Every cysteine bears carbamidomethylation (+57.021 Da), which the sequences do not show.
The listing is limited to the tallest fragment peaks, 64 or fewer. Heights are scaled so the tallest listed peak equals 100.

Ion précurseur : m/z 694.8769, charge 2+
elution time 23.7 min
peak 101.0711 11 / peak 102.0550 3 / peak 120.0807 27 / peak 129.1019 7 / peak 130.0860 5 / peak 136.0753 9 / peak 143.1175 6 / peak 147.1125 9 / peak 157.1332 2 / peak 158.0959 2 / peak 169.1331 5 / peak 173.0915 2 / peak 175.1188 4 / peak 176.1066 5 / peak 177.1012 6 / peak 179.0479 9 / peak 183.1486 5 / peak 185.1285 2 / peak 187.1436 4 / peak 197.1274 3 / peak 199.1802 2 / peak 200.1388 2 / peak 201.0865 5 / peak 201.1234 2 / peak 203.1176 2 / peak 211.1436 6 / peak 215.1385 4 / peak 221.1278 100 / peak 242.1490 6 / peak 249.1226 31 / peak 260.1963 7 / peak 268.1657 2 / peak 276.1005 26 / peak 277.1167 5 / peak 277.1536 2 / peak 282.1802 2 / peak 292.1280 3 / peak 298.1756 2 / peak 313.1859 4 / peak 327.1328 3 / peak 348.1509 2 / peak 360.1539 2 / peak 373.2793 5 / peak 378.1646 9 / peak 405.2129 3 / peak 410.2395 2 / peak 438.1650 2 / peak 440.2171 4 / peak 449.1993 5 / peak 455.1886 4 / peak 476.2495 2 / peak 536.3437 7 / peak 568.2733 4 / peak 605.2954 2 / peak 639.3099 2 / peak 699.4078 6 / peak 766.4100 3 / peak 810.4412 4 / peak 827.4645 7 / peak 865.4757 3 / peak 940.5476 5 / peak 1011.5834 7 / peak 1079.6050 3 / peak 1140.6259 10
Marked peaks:
147.11 y1 +K
260.20 y2 +L
373.28 y3 +L
536.34 y4 +Y
699.41 y5 +Y
827.46 y6 +Q
940.55 y7 +I
1011.58 y8 +A
1140.63 y9 +E
249.12 b2 +TF
378.16 b3 +E
449.20 b4 +A
129.10 y1-H2O
130.09 y1-NH3
810.44 y6-NH3
360.15 b3-H2O
221.13 a2
157.13 AI-CO internal
173.09 EA-CO internal
185.13 AI internal
201.09 EA internal
242.15 IQ internal
277.12 FE internal
277.15 YL internal
292.13 QY internal
313.19 AIQ internal
327.13 YY internal
405.21 IQY internal
440.22 YYL internal
455.19 QYY internal
476.25 AIQY internal
568.27 IQYY internal
101.07 Imm-Q
102.06 Imm-E
120.08 Imm-F
136.08 Imm-Y
Shortlist:
1. TFEAIQYYLLK	high, 99%
Modifications: none; Elemental formula: C68H101N13O18; Calculated mass: 1387.7388 Da; Precursor error: +0.4 ppm; Bond coverage: 9 of 10; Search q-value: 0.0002; Measured neutral mass: 1387.739 Da

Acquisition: Cleavage enzyme: trypsin. Data were collected with HCD fragmentation on Q Exactive HF.